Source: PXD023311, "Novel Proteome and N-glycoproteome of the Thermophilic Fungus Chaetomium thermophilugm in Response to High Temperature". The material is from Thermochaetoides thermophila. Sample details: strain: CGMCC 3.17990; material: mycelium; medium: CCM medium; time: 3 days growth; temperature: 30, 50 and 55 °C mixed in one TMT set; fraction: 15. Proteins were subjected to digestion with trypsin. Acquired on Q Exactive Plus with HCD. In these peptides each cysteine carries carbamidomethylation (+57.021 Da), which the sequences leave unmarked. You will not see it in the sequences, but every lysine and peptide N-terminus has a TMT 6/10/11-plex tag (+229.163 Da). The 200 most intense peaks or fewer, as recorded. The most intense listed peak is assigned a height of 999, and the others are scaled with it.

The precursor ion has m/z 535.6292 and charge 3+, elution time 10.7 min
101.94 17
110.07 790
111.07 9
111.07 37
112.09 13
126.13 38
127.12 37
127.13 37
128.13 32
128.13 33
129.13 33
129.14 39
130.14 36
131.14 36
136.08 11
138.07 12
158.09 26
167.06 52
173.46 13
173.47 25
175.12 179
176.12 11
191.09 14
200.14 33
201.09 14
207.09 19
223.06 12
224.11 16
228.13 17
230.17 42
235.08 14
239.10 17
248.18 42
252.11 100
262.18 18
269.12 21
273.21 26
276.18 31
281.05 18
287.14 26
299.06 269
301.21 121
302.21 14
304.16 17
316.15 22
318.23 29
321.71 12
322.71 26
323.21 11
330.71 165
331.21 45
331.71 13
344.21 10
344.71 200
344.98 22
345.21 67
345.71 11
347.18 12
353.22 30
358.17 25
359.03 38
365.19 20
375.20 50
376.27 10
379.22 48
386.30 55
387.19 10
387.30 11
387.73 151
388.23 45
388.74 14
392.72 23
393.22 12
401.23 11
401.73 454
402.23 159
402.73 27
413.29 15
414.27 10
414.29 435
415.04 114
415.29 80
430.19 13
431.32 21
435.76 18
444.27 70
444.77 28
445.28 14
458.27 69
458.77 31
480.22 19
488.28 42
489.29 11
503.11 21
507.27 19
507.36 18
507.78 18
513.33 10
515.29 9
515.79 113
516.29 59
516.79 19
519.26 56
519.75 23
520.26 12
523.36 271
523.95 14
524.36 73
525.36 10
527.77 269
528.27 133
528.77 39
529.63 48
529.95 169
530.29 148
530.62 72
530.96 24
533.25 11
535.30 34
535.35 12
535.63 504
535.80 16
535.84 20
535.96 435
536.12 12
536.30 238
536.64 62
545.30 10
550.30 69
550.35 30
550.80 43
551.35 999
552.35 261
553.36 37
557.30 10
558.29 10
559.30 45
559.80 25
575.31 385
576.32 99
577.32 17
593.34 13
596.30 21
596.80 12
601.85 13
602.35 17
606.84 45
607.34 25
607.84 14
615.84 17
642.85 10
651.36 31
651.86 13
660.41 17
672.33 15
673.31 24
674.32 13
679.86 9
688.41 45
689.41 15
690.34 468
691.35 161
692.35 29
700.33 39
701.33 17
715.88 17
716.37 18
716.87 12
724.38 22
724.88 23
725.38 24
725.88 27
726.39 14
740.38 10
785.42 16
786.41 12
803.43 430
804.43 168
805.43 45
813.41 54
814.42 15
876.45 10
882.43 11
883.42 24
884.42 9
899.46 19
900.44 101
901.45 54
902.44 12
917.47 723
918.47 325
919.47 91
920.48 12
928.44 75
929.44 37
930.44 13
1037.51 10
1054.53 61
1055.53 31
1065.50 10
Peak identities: 175.12 y1+ +R | 304.16 y2+ +E | 375.20 y3+ +A | 488.28 y4+ +L | 575.31 y5+ +S | 690.34 y6+ +D | 803.43 y7+ +I | 917.47 y8+ +N | 1054.53 y9+ +H | 527.77 y9++ | 596.30 y10++ +H | 301.21 b1+ +A | 414.29 b2+ +L | 551.35 b3+ +H | 276.18 b3++ | 688.41 b4+ +H | 344.71 b4++ | 401.73 b5++ +N | 458.27 b6++ +I | 515.79 b7++ +D | 559.30 b8++ +S | 615.84 b9++ +L | 651.36 b10++ +A | 715.88 b11++ +E | 158.09 y1-NH3+ | 287.14 y2-NH3+ | 358.17 y3-NH3+ | 557.30 y5-H2O+ | 558.29 y5-NH3+ | 672.33 y6-H2O+ | 673.31 y6-NH3+ | 899.46 y8-H2O+ | 900.44 y8-NH3+ | 1037.51 y9-NH3+ | 519.26 y9-NH3++ | 392.72 b5-H2O++ | 393.22 b5-NH3++ | 507.27 b7-NH3++ | 550.30 b8-H2O++ | 606.84 b9-H2O++ | 642.85 b10-NH3++ | 273.21 a1+ | 386.30 a2+ | 523.36 a3+ | 660.41 a4+ | 529.63 p-H2O+++ | 529.95 p-NH3+++ | 535.63 p+++ | 200.14 internal NI-CO | 201.09 internal AE | 224.11 internal HN-CO | 228.13 internal NI | 252.11 internal HN | 316.15 internal IDS | 365.19 internal HNI | 387.19 internal DSLA | 430.19 internal NIDS | 480.22 internal HNID | 110.07 H immonium | 112.09 R-NH3 immonium | 230.17 whole tag | 126.13 tag reporter | 127.12 tag reporter | 127.13 tag reporter | 128.13 tag reporter | 128.13 tag reporter | 129.13 tag reporter | 129.14 tag reporter | 130.14 tag reporter | 131.14 tag reporter | 111.07 H immonium M+1 | 176.12 y1+ M+1 | 302.21 b1+ M+1 | 345.21 b4++ M+1 | 345.71 b4++ M+2 | 387.30 a2+ M+1 | 402.23 b5++ M+1 | 402.73 b5++ M+2 | 415.29 b2+ M+1 | 458.77 b6++ M+1 | 489.29 y4+ M+1 | 507.78 b7-NH3++ M+1 | 516.29 b7++ M+1 | 516.79 b7++ M+2 | 524.36 a3+ M+1 | 525.36 a3+ M+2 | 528.27 y9++ M+1 | 528.77 y9++ M+2 | 530.29 p-NH3+++ M+1 | 530.62 p-NH3+++ M+2 | 530.96 p-NH3+++ M+3 | 535.96 p+++ M+1 | 536.30 p+++ M+2 | 536.64 p+++ M+3 | 550.80 b8-H2O++ M+1 | 552.35 b3+ M+1 | 553.36 b3+ M+2 | 559.80 b8++ M+1 | 576.32 y5+ M+1 | 577.32 y5+ M+2 | 596.80 y10++ M+1 | 607.34 b9-H2O++ M+1 | 607.84 b9-H2O++ M+2 | 651.86 b10++ M+1 | 674.32 y6-NH3+ M+1 | 689.41 b4+ M+1 | 691.35 y6+ M+1 | 692.35 y6+ M+2 | 804.43 y7+ M+1 | 805.43 y7+ M+2 | 901.45 y8-NH3+ M+1 | 902.44 y8-NH3+ M+2 | 918.47 y8+ M+1 | 919.47 y8+ M+2 | 920.48 y8+ M+3 | 1055.53 y9+ M+1
Likeliest peptide: ALHHNIDSLAER
Match confidence: 99%
Formula: C66[13C]4H114N21[15N]O21
Calculated monoisotopic mass: 1603.8633 Da
Precursor mass error: +1.5 ppm
Matched intensity: 83%
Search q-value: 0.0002
From protein: V-SNARE coiled-coil homology domain-containing protein (CTHT_0014800, G0S1U0)
Position in protein: 38-49
Protein's organism: Chaetomium thermophilum
Order not fixed by the main ion series: none